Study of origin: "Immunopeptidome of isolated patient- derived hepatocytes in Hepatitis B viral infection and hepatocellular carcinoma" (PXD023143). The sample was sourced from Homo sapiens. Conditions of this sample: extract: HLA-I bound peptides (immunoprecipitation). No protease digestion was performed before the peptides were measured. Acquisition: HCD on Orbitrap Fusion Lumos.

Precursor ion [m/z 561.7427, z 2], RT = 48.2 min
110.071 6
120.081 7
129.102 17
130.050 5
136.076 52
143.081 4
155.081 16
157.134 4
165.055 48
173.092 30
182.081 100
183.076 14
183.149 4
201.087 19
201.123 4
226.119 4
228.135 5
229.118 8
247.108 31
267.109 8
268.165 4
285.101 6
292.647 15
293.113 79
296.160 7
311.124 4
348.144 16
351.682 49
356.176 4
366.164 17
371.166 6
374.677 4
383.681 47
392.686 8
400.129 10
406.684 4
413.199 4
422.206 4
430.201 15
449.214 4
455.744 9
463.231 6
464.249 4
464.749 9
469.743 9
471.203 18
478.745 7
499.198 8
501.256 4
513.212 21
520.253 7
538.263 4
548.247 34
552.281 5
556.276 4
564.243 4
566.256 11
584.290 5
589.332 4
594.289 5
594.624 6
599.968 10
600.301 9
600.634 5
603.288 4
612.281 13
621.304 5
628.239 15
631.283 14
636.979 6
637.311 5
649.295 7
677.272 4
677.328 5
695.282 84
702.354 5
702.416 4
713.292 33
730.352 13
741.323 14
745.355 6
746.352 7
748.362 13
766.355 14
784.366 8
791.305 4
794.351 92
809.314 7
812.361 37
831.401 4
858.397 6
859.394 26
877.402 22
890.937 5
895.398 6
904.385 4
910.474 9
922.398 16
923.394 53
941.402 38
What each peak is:
182.081,y1 +Y
311.124,y2 +E
809.314,y6
922.398,y7 +L
201.087,b2 +EA
566.256,b5 +LDH
713.292,b6 +M(ox)
812.361,b7 +V
406.684,b7^2
941.402,b8 +E
471.203,b8^2
293.113,y2-18
791.305,y6-18
858.397,y7-64
904.385,y7-18
183.076,b2-18
296.160,b3-18
548.247,b5-18
649.295,b6-64
695.282,b6-18
348.144,b6-18^2
748.362,b7-64
794.351,b7-18
877.402,b8-64
923.394,b8-18
173.092,a2
538.263,a5
784.366,a7
201.123,int(LD-28)
229.118,int(LD)
285.101,int(HM(ox))
400.129,int(DHM(ox))
499.198,int(DHM(ox)V)
513.212,int(LDHM(ox))
110.071,imm(H)
136.076,imm(Y)
Top candidate: EALDHM(ox)VEY
P(correct): 0.99
Elemental formula: C48H71N11O18S; Theoretical neutral mass: 1121.4699 Da; Precursor error: +0.8 ppm; Intensity explained: 58%; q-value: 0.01; Protein: Perilipin-3 (PLIN3, O60664); Residues: 399-407; Taxon: Homo sapiens; Measured neutral mass: 1121.471 Da